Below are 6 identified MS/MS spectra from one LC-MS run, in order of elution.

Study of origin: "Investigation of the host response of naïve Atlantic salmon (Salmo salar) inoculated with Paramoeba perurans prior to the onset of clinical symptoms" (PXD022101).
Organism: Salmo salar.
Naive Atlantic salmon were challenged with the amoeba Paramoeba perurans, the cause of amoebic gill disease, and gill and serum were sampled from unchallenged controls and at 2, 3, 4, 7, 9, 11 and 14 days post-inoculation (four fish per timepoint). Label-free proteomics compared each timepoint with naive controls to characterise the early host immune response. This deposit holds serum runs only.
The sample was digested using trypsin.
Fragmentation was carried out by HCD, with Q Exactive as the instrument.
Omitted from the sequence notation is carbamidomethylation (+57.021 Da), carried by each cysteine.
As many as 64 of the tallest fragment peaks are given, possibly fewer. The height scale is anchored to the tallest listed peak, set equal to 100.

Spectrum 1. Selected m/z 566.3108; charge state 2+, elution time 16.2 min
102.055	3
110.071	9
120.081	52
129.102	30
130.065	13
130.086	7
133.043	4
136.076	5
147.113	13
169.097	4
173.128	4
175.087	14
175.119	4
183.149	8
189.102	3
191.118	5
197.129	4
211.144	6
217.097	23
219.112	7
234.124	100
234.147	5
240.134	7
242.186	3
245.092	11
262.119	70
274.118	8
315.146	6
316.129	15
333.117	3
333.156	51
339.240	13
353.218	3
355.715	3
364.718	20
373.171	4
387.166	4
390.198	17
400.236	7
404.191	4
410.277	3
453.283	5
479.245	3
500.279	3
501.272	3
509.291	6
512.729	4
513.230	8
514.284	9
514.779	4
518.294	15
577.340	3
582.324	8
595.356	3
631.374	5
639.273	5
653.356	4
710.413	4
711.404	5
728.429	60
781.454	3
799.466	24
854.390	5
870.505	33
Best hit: NFAAPLKNEK
Conf.: firm, 99%
Formula: C51H82N14O15 | Error: -1.2 ppm | Share of listed intensity explained: 81% | Backbone bonds with an ion: 8 of 9 | From protein: Apolipoprotein B-100 (LOC106571178, A0A1S3M854) | Measured neutral mass: 1130.607 Da
Ions assigned: 102.055 -> imm(E) | 120.081 -> imm(F) | 129.102 -> y1-H2O | 130.086 -> y1-NH3 | 147.113 -> y1 | 169.097 -> internal-AP | 183.149 -> internal-PL-CO | 191.118 -> internal-FA-CO | 211.144 -> internal-PL | 219.112 -> internal-FA | 234.124 -> a2 | 240.134 -> internal-AAP | 242.186 -> internal-LK | 245.092 -> b2-NH3 | 262.119 -> b2 | 315.146 -> b3-H2O | 316.129 -> b3-NH3 | 333.156 -> b3 | 339.240 -> internal-PLK | 353.218 -> internal-AAPL | 355.715 -> y6-H2O^2+ | 364.718 -> y6^2+ | 373.171 -> y3-NH3 | 387.166 -> b4-NH3 | 390.198 -> y3 | 400.236 -> y7^2+ | 404.191 -> b4 | 410.277 -> internal-APLK | 453.283 -> internal-PLKN | 500.279 -> y4-H2O | 509.291 -> y9^2+ | 518.294 -> y4 | 582.324 -> internal-PLKNE | 631.374 -> y5 | 710.413 -> y6-H2O | 711.404 -> y6-NH3 | 728.429 -> y6 | 781.454 -> y7-H2O | 799.466 -> y7 | 870.505 -> y8

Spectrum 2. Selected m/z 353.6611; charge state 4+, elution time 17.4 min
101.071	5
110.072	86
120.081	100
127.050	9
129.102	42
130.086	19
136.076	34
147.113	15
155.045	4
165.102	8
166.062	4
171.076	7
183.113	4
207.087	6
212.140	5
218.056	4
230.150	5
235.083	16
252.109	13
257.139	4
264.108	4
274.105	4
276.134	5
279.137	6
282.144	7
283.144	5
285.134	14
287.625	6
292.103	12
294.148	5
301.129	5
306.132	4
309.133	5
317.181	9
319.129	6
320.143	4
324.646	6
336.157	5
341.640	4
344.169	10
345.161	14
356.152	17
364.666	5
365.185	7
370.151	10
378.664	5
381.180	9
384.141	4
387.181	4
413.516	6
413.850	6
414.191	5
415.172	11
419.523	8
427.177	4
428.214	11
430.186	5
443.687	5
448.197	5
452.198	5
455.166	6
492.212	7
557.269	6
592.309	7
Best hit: GNHYFHFQSM[Oxidation]K
Conf.: firm, 99%
Formula: C64H86N18O17S | Error: +1.0 ppm | Share of listed intensity explained: 67% | Backbone bonds with an ion: 7 of 10 | From protein: Hemopexin (hpxa, A0A1S3PQV6) | Measured neutral mass: 1410.615 Da
Ions assigned: 101.071 -> imm(Q) | 110.072 -> imm(H) | 120.081 -> imm(F) | 129.102 -> y1-H2O | 130.086 -> y1-NH3 | 136.076 -> imm(Y) | 147.113 -> y1 | 155.045 -> b2-NH3 | 230.150 -> y2-CH4SO | 252.109 -> internal-NH | 257.139 -> internal-FH-CO | 276.134 -> internal-FQ | 285.134 -> internal-FH | 292.103 -> b3-NH3 | 294.148 -> y2 | 301.129 -> b5-H2O^2+ | 309.133 -> b3 | 317.181 -> y3-CH4SO | 320.143 -> y5-NH3^2+ | 370.151 -> b6-NH3^2+ | 378.664 -> b6^2+ | 381.180 -> y3 | 414.191 -> y9^3+ | 415.172 -> internal-NHY | 443.687 -> b7-NH3^2+ | 448.197 -> internal-HYF | 452.198 -> b7^2+ | 455.166 -> b4-NH3 | 492.212 -> y4-NH3 | 592.309 -> y5-CH4SO

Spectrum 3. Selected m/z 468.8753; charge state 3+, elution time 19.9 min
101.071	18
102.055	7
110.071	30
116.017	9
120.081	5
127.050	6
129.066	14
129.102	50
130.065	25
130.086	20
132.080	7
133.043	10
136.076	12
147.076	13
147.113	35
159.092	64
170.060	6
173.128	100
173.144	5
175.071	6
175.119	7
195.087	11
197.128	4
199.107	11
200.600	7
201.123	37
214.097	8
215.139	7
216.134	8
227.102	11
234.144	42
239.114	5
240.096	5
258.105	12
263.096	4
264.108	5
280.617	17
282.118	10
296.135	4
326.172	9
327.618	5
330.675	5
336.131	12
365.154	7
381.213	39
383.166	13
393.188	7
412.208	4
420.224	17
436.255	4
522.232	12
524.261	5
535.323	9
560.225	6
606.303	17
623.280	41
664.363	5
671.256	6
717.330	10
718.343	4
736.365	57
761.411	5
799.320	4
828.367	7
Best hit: SGHTCQQWWSK
Conf.: firm, 99%
Formula: C61H85N19O18S | Error: +0.0 ppm | Share of listed intensity explained: 41% | Backbone bonds with an ion: 7 of 10 | From protein: Hepatocyte growth factor-like protein isoform X1 (LOC106566001, A0A1S3LE48) | Measured neutral mass: 1403.604 Da
Ions assigned: 101.071 -> imm(Q) | 110.071 -> imm(H) | 127.050 -> b2-H2O | 129.102 -> y1-H2O | 130.086 -> y1-NH3 | 133.043 -> imm(C(cam)) | 147.113 -> y1 | 159.092 -> imm(W) | 216.134 -> y2-H2O | 234.144 -> y2 | 263.096 -> b5-H2O^2+ | 264.108 -> b3-H2O | 282.118 -> b3 | 296.135 -> internal-GHT | 327.618 -> b6-NH3^2+ | 336.131 -> b6^2+ | 365.154 -> b4-H2O | 383.166 -> b4 | 420.224 -> y3 | 606.303 -> y4 | 671.256 -> b6 | 717.330 -> y5-NH3 | 799.320 -> b7

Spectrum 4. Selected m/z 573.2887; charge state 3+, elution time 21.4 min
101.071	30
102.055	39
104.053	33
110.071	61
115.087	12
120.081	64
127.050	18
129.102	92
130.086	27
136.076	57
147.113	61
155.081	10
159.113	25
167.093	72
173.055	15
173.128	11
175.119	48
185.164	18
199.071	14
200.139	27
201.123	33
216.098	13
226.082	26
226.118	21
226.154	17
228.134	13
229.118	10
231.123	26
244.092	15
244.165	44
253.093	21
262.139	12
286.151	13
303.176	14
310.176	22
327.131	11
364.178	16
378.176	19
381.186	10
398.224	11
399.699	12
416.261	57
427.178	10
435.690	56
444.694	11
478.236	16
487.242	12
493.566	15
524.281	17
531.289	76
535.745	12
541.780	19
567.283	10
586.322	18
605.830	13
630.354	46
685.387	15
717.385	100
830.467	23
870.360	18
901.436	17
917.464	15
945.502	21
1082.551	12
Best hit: ENTYKHDISVDIQR
Conf.: firm, 99%
Formula: C73H116N22O26 | Error: +0.7 ppm | Share of listed intensity explained: 52% | Backbone bonds with an ion: 11 of 13 | From protein: Apolipoprotein B-100 (LOC106571178, A0A1S3M854) | Measured neutral mass: 1716.844 Da
Ions assigned: 101.071 -> imm(Q) | 102.055 -> a1 | 110.071 -> imm(H) | 136.076 -> imm(Y) | 173.128 -> internal-IS-CO | 175.119 -> y1 | 201.123 -> internal-IS | 216.098 -> a2 | 226.082 -> b2-H2O | 229.118 -> internal-DI | 244.092 -> b2 | 253.093 -> internal-HD | 286.151 -> y2-NH3 | 303.176 -> y2 | 327.131 -> b3-H2O | 378.176 -> b6-H2O^2+ | 381.186 -> internal-KHD | 416.261 -> y3 | 435.690 -> b7-H2O^2+ | 444.694 -> b7^2+ | 531.289 -> y4 | 535.745 -> b9-H2O^2+ | 541.780 -> y9^2+ | 567.283 -> parent-H2O^3+ | 605.830 -> y10^2+ | 630.354 -> y5 | 717.385 -> y6 | 830.467 -> y7 | 945.502 -> y8 | 1082.551 -> y9

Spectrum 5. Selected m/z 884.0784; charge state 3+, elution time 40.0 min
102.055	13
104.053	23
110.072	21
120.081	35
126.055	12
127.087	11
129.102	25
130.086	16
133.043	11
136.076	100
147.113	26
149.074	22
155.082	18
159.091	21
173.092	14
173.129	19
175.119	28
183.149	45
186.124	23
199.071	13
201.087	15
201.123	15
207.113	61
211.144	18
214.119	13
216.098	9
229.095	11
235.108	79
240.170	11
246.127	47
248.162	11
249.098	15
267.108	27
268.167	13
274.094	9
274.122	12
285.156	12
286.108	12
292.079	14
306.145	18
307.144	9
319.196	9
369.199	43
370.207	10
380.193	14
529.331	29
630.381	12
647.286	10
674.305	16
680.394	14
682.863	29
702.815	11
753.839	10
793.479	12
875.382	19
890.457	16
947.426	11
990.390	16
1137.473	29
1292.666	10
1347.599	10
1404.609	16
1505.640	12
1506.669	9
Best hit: YAAENNGINVVTGPIFDNNYDGHR
Conf.: good, 90%
Formula: C115H168N34O39 | Error: -2.8 ppm | Share of listed intensity explained: 58% | Backbone bonds with an ion: 11 of 23 | From protein: Ectonucleotide pyrophosphatase/phosphodiesterase family member 2 (enpp2l, A0ABM3E2E4) | Measured neutral mass: 2649.213 Da
Ions assigned: 102.055 -> imm(E) | 110.072 -> imm(H) | 120.081 -> imm(F) | 127.087 -> internal-GP-CO | 136.076 -> imm(Y) | 155.082 -> internal-GP | 173.092 -> internal-AE-CO | 173.129 -> internal-VT-CO | 175.119 -> y1 | 183.149 -> internal-PI-CO | 186.124 -> internal-NV-CO | 201.087 -> internal-AE | 201.123 -> internal-VT | 207.113 -> a2 | 211.144 -> internal-PI | 214.119 -> internal-NV | 235.108 -> b2 | 268.167 -> internal-GPI | 285.156 -> internal-NGI | 306.145 -> b3 | 369.199 -> y3 | 647.286 -> y5 | 674.305 -> y11^2+ | 702.815 -> y12^2+ | 875.382 -> y7 | 947.426 -> b9 | 990.390 -> y8 | 1137.473 -> y9 | 1347.599 -> y11 | 1404.609 -> y12

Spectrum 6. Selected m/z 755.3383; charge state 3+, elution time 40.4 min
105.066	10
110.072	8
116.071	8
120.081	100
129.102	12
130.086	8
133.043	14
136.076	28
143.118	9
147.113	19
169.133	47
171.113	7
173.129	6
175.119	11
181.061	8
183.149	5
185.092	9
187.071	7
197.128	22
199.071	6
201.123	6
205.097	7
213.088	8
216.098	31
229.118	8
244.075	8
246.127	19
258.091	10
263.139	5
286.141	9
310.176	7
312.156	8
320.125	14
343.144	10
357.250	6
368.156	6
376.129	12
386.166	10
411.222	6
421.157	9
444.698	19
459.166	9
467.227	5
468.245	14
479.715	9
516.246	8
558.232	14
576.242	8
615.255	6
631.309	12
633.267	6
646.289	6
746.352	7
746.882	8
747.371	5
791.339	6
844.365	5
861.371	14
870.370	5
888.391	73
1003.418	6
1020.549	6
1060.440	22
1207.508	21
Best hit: SQCTVGLDPVFGDPCYGTYK
Conf.: firm, 99%
Formula: C99H146N24O33S2 | Error: +0.2 ppm | Share of listed intensity explained: 80% | Backbone bonds with an ion: 16 of 19 | From protein: L-rhamnose-binding lectin CSL1 isoform X1 (LOC106608489, A0A1S3SC33) | Measured neutral mass: 2262.993 Da
Ions assigned: 120.081 -> imm(F) | 129.102 -> y1-H2O | 130.086 -> y1-NH3 | 133.043 -> imm(C(cam)) | 136.076 -> imm(Y) | 143.118 -> internal-GL-CO | 147.113 -> y1 | 169.133 -> internal-PV-CO | 171.113 -> internal-GL | 173.129 -> internal-TV-CO | 185.092 -> internal-DP-CO | 197.128 -> internal-PV | 199.071 -> b2-NH3 | 201.123 -> internal-TV | 205.097 -> internal-FG | 213.088 -> internal-DP | 216.098 -> b2 | 229.118 -> internal-LD | 258.091 -> internal-PC | 286.141 -> internal-GLD | 310.176 -> y2 | 312.156 -> internal-DPV | 320.125 -> internal-FGD | 376.129 -> b3 | 411.222 -> y3 | 421.157 -> internal-PCY | 444.698 -> y7^2+ | 459.166 -> b4-H2O | 468.245 -> y4 | 516.246 -> internal-PVFGD | 558.232 -> b5-H2O | 576.242 -> b5 | 615.255 -> b6-H2O | 631.309 -> y5 | 633.267 -> b6 | 746.352 -> b7 | 791.339 -> y6 | 861.371 -> b8 | 888.391 -> y7 | 1003.418 -> y8 | 1060.440 -> y9 | 1207.508 -> y10